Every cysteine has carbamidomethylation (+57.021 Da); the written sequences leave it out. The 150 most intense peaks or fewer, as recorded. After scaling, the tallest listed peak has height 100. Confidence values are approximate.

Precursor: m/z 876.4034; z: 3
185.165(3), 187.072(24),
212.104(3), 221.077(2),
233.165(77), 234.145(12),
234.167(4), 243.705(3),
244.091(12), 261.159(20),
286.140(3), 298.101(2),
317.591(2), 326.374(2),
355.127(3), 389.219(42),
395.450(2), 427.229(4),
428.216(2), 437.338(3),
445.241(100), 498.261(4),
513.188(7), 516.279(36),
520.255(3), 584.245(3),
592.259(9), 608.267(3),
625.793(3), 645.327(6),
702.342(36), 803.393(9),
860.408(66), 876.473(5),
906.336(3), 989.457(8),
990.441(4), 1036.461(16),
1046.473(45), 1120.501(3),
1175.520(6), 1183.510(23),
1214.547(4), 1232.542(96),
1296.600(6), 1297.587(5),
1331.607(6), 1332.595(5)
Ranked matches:
- FIQMTDKGDM(ox)LVGEGEGTGEAPNSK (firm)
Modifications: oxidation on M10
Mass error: -0.3 ppm
Backbone bonds with an ion: 16 of 24
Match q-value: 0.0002
Precursor neutral mass: 2626.188 Da
Peak assignments: 187.07 is GE internal | 212.10 is PN internal | 233.17 is a2 | 234.15 is y2 | 234.17 is a2 isotope | 244.09 is GEG internal | 261.16 is b2 | 286.14 is VGE internal | 389.22 is b3 | 427.23 is y4-H2O | 428.22 is y4-NH3 | 445.24 is y4 | 498.26 is y5-H2O | 516.28 is y5 | 520.26 is b4 | 592.26 is b10^2 | 608.27 is y13-NH3^2 | 645.33 is y6 | 702.34 is y7 | 803.39 is y8 | 860.41 is y9 | 989.46 is y10 | 1046.47 is y11 | 1175.52 is y12 | 1183.51 is b10 | 1232.54 is y13 | 1296.60 is b11 | 1331.61 is y14

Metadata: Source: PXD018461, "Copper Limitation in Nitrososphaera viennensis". Species: Nitrososphaera viennensis EN76. Sample details: strain: EN76; material: cells; treatment: copper limitation (TETA chelator); time: 13 days; extract: TRIzol protein extract. Digestion protease: trypsin. The mass spectrometer used for acquisition was Q Exactive Plus. These are deconvoluted peaks, so an ion of higher charge, the precursor included, can appear at its 1+ m/z.